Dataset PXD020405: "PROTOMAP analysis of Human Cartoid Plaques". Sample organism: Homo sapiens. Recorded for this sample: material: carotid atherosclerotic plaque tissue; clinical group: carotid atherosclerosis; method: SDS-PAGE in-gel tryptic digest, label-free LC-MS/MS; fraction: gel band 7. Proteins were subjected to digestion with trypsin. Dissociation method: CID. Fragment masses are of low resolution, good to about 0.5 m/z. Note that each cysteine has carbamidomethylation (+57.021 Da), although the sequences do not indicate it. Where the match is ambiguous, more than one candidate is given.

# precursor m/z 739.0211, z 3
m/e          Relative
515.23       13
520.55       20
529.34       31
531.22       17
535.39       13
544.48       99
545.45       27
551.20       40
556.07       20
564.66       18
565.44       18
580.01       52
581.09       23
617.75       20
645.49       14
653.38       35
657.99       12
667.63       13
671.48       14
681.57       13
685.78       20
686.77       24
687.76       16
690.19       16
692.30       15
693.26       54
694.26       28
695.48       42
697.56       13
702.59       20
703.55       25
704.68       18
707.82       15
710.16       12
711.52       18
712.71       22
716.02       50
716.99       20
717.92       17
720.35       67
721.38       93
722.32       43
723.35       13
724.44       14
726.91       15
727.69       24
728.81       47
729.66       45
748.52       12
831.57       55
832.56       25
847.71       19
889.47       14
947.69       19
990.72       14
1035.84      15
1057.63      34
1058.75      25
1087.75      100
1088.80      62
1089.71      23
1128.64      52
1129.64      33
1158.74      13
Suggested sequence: NLREGTCPEAPTDECK[Methyl]PVK (unlikely) or NLREGTCPEAPTDE[Methyl]CKPVK (unlikely)
Precursor neutral mass: 2214.041 Da
Fragment assignments (top candidate):
m/z 645.49: y_5
m/z 889.47: y_7
m/z 990.72: y_8
m/z 1087.75: y_9
m/z 544.48: y_9++
m/z 1158.74: y_10
m/z 580.01: y_10++
m/z 693.26: y_12++
m/z 671.48: b_6
m/z 831.57: b_7
m/z 1057.63: b_9
m/z 529.34: b_9++
m/z 1128.64: b_10
m/z 721.38: b_13++
m/z 832.56: b_7 isotope
m/z 1058.75: b_9 isotope
m/z 1088.80: y_9 isotope
m/z 1129.64: b_10 isotope